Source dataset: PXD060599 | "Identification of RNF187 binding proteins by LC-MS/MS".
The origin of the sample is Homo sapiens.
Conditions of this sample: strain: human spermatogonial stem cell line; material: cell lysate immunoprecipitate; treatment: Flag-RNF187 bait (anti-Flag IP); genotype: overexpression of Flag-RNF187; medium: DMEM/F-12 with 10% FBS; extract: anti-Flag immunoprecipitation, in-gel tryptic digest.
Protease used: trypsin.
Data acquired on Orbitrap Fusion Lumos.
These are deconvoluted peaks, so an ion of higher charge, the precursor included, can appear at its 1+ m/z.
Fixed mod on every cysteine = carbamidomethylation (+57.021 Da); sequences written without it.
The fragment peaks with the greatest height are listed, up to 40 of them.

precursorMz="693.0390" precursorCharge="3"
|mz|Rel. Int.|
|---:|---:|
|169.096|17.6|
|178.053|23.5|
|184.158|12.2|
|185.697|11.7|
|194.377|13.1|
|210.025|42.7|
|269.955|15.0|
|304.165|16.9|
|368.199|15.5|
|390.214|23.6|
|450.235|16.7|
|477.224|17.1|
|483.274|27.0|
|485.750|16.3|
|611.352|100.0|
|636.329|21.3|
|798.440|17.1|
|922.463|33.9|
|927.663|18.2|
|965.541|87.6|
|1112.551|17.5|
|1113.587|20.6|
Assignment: AKDQTK[+27.9949]AQAAAPASVPAQAPK
Confidence: less likely
Next best: AK[+27.9949]DQTKAQAAAPASVPAQAPK (less likely); [+27.9949]-AKDQTKAQAAAPASVPAQAPK (less likely)
Positional isomers that this scan does not fully resolve.
Fragment annotation under the best match:
* 611.352 = y6+
* 965.541 = y10+
* 483.274 = y10++
* 450.235 = b8++
* 485.750 = b9++
* 169.096 = AP internal